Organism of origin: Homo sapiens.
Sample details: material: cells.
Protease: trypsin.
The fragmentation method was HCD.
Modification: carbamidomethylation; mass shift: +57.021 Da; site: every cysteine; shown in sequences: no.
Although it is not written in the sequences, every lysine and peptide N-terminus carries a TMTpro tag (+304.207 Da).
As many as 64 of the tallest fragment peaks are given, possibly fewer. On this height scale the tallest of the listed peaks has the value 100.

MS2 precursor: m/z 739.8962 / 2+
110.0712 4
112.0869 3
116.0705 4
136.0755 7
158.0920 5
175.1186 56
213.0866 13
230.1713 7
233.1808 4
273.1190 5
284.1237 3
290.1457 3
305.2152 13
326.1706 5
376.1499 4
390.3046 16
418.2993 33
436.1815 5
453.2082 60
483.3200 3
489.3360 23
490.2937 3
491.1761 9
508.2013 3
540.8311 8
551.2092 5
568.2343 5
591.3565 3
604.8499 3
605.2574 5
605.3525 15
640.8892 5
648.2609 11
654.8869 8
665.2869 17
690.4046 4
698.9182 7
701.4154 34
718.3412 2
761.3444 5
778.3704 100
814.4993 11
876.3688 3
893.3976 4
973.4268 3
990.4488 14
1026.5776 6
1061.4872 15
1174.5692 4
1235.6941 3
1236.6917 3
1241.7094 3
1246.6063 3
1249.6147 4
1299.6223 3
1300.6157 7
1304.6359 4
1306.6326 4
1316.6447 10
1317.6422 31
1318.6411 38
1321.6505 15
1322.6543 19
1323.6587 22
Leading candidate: IAPDLPDYDR, 99%
Chemical formula: C60[13C]7H104N14[15N]2O21; Calculated monoisotopic mass: 1477.7737 Da; Precursor error: +2.8 ppm; Intensity explained: 66%; Protein's organism: Homo sapiens; Order not fixed by the main ion series: none
Peak labels:
110.0712 4 ?
112.0869 3 immonium R-NH3
116.0705 4 ?
136.0755 7 immonium Y
158.0920 5 y1-NH3
175.1186 56 y1
213.0866 13 int. PD
230.1713 7 ?
233.1808 4 ?
273.1190 5 y2-NH3
284.1237 3 int. APD
290.1457 3 y2
305.2152 13 cleaved tag
326.1706 5 int. PDL
376.1499 4 int. PDY
390.3046 16 a1
418.2993 33 b1
436.1815 5 y3-NH3
453.2082 60 y3
483.3200 3 ?
489.3360 23 b2
490.2937 3 ?
491.1761 9 int. PDYD
508.2013 3 ?
540.8311 8 ?
551.2092 5 y4-NH3
568.2343 5 y4
591.3565 3 ?
604.8499 3 ?
605.2574 5 ?
605.3525 15 ?
640.8892 5 ?
648.2609 11 y5-NH3
654.8869 8 ?
665.2869 17 y5
690.4046 4 ?
698.9182 7 ?
701.4154 34 b4
718.3412 2 ?
761.3444 5 y6-NH3
778.3704 100 y6
814.4993 11 b5
876.3688 3 y7-NH3
893.3976 4 y7
973.4268 3 y8-NH3
990.4488 14 y8
1026.5776 6 b7
1061.4872 15 y9
1174.5692 4 ?
1235.6941 3 ?
1236.6917 3 ?
1241.7094 3 ?
1246.6063 3 ?
1249.6147 4 ?
1299.6223 3 ?
1300.6157 7 ?
1304.6359 4 ?
1306.6326 4 ?
1316.6447 10 ?
1317.6422 31 ?
1318.6411 38 ?
1321.6505 15 ?
1322.6543 19 ?
1323.6587 22 ?